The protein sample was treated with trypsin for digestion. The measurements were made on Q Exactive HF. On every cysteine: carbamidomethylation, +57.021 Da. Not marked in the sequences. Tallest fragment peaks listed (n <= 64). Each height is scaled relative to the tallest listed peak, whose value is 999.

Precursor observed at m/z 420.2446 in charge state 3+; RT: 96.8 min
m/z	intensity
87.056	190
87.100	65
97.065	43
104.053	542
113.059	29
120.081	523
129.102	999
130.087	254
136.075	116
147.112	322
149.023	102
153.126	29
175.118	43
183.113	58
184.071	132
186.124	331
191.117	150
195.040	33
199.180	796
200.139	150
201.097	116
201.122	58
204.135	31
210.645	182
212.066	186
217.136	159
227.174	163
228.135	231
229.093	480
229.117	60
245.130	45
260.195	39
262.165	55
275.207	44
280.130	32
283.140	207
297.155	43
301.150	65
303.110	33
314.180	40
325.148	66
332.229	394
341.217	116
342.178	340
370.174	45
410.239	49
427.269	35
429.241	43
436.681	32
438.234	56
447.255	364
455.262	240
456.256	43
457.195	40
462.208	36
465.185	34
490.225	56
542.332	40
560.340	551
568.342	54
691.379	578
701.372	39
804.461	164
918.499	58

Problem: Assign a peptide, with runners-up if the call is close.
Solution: LINNIMLDGKK
Confidence: 90%
Other candidates: LINNIMIDGKK (10%)

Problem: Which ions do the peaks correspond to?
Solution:
ion	m/z
y1	147.112
y2	275.207
y3	332.229
y4	447.255
y5	560.340
y6	691.379
y7	804.461
y8	918.499
b2	227.174
b3	341.217
b4	455.262
b5	568.342
y1-H2O	129.102
y1-NH3	130.087
y4-H2O	429.241
y5-H2O	542.332
b4-NH3	438.234
a2	199.180
internal-GK	186.124
internal-IN-CO	200.139
internal-NN-CO	201.097
internal-LD-CO	201.122
internal-IM-CO	217.136
internal-IN	228.135
internal-NN	229.093
internal-LD	229.117
internal-IM	245.130
internal-DGK	301.150
internal-INN	342.178
imm N	87.056
imm M	104.053

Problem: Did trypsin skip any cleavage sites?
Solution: 1 (after K10).